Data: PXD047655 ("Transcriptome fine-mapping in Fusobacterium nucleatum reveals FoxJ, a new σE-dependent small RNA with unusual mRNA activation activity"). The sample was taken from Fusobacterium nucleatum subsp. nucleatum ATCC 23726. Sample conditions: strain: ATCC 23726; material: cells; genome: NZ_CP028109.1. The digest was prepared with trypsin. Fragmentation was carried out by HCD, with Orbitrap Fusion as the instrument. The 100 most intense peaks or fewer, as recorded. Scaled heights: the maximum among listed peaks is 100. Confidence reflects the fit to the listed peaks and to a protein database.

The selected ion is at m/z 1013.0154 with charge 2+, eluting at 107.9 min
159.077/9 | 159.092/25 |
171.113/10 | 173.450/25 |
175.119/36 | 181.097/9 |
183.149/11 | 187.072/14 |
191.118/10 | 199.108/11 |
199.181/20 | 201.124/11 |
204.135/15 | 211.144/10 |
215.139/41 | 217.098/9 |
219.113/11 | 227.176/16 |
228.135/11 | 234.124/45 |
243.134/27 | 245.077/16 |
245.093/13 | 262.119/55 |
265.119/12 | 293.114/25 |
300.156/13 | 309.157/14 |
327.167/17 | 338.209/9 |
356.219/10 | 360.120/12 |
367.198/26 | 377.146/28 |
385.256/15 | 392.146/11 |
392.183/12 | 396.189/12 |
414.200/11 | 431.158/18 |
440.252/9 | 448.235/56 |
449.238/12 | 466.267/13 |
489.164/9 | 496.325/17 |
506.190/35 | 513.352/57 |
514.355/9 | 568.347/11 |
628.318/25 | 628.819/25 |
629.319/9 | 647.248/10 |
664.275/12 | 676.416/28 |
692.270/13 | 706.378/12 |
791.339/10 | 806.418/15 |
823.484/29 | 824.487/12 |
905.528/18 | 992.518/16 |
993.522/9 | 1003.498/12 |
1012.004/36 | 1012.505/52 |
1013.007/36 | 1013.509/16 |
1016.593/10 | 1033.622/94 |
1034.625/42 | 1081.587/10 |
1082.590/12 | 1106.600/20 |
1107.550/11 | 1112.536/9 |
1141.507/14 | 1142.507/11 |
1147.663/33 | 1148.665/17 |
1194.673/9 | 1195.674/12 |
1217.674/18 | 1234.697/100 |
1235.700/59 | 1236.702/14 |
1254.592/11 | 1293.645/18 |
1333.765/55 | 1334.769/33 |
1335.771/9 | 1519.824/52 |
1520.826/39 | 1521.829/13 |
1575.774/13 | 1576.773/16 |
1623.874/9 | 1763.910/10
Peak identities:
513.352 → y4
676.416 → y5
823.484 → y6
1033.622 → y8
1147.663 → y9
1234.697 → y10
1333.765 → y11
1763.910 → y14
262.119 → b2
377.146 → b3
506.190 → b4
692.270 → b5
791.339 → b6
496.325 → y4-NH3
1016.593 → y8-NH3
1217.674 → y10-NH3
245.093 → b2-NH3
360.120 → b3-NH3
489.164 → b4-NH3
234.124 → a2
664.275 → a5
183.149 → internal PI-CO
211.144 → internal PI
245.077 → internal DE
392.146 → internal FDE
431.158 → internal DEW
159.092 → W immonium
514.355 → y4 iso1
824.487 → y6 iso1
1034.625 → y8 iso1
1148.665 → y9 iso1
1235.700 → y10 iso1
1236.702 → y10 iso2
1334.769 → y11 iso1
1335.771 → y11 iso2
Matches: {"NFDEWVSNPIFYPIRK": "secure, 99%"}
Elemental formula: C97H137N23O25
Mass error: +0.3 ppm
Share of listed intensity explained: 46%
Bonds covered: 10 of 15
Neutral mass: 2024.016 Da
Residues the ladder does not order: N1-F2, P9-I10, P13-K16
Apparently also in the isolation window: DAEPTQSVLTITSNVVYGK, charge 2, m/z 1011.52; its peaks: b2 187.072, y2 204.135, y3 367.198, y4 466.267, y10 1081.587, y11 1194.673